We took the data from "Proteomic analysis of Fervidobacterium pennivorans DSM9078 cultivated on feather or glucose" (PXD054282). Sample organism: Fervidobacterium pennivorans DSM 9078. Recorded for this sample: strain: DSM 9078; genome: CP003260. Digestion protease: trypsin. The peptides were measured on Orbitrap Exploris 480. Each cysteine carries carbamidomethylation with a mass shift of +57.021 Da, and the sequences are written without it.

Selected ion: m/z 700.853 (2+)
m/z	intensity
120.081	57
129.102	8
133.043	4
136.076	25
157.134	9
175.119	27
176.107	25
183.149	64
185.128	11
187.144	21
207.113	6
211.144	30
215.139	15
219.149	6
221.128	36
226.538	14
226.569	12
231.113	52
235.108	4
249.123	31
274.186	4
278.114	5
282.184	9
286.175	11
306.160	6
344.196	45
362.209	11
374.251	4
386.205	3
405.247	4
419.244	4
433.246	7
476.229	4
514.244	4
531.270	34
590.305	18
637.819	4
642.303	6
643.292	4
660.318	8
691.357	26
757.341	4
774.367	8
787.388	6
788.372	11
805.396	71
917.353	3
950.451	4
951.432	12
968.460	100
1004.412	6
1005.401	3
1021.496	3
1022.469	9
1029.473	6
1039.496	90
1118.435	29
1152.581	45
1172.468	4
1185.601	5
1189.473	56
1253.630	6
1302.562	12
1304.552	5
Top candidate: FTLAYNTGNLMR (prob. 50%); else FTIAYNTGNLMR (prob. 50%)
The I/L forms fit the peaks equally well.
Identified fragments, taking the likeliest candidate: 120.081 [imm(F)]; 136.076 [imm(Y)]; 157.134 [int. LA-CO]; 175.119 [y1]; 185.128 [int. LA]; 187.144 [int. TL-CO]; 207.113 [int. AY-CO]; 215.139 [int. TL]; 221.128 [a2]; 231.113 [b2-H2O]; 235.108 [int. AY]; 249.123 [b2]; 278.114 [int. YN]; 286.175 [int. TLA]; 306.160 [y2]; 344.196 [b3-H2O]; 362.209 [b3]; 386.205 [int. TGNL]; 405.247 [a4]; 419.244 [y3]; 433.246 [b4]; 590.305 [y5]; 691.357 [y6]; 787.388 [y7-H2O]; 788.372 [y7-NH3]; 805.396 [y7]; 950.451 [y8-H2O]; 951.432 [y8-NH3]; 968.460 [y8]; 1021.496 [y9-H2O]; 1022.469 [y9-NH3]; 1039.496 [y9]; 1152.581 [y10]; 1253.630 [y11]